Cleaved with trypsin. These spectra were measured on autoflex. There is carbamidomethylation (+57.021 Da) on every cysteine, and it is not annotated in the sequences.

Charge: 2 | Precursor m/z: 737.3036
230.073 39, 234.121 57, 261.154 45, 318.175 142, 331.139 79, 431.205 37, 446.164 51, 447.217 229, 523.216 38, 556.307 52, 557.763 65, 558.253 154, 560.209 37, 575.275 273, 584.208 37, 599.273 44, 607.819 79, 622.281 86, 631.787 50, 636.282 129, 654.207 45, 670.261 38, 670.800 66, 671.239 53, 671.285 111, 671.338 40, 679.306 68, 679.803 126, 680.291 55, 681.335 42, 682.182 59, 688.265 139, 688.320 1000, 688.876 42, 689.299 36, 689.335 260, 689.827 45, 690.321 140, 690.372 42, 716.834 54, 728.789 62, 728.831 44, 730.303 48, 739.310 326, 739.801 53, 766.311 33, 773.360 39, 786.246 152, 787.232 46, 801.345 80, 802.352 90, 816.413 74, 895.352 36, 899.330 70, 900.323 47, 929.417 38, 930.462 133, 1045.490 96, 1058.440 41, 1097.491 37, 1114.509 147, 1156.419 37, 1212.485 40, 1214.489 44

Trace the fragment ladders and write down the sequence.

Precursor (2+) at m/z 737.3036: neutral mass 1472.593 Da.

y ions, from the C-terminus, starting at water plus a proton (19.018):
y2 261.154: +242.136 = perhaps E + L/I, or K + N (order unknown)
y3 318.175: +57.021 = G
y4 447.217: +129.042 = E
y5 575.275: +128.058 = Q
y7 816.413: +241.138 = perhaps L/I + Q (order unknown)
y8 930.462: +114.049 = N
y9 1045.490: +115.028 = D
y10 1212.485: +166.995 = S(+79.97)
End of the y ladder to MH+: 261.11 = perhaps F + N (order unknown)

b ions: N-terminus first, starting mass one proton (1.007):
b ion 786.246: +785.239 = residues left unassigned
b ion 899.330: +113.084 = L/I
b ion 1156.419: +257.089 = perhaps C(+57.02) + P, or E + Q (order unknown)
How far from the last b ion to MH+ minus water? 299.17 = perhaps L/I + W (order unknown)

From b 786.246, y 816.413 and the neutral mass: 128.05 = Q

These singly charged ions give only part of the sequence: [gap 261.11]S(ph)DNQLQEG[gap 242.136]. Any L could be I.

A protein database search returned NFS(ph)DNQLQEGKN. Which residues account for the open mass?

261.11: NF, 261.111 by calculation
242.136: KN, 242.138 by calculation
Whole peptide: calculated 1472.593 Da, measured 1472.593.

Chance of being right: 0.99
Matched peaks: a2 234.121, y2 261.154, y3 318.175, b3-H3PO4 331.139, b4-H3PO4 446.164, y4 447.217, y10-H3PO4++ 557.763, y5-NH3 558.253, b5-H3PO4 560.209, y5 575.275, b11-H3PO4++ 622.281, b11++ 671.285, y6-NH3 671.338, y11++ 680.291, b6-H3PO4 688.265, prec-H3PO4++ 688.320, prec-NH3++ 728.789, b6 786.246, b7-H3PO4 801.345, y7 816.413, b7 899.330, b8-H3PO4 929.417, y8 930.462, y9 1045.490, b9-H3PO4 1058.440, y10-H3PO4 1114.509, b9 1156.419, y10 1212.485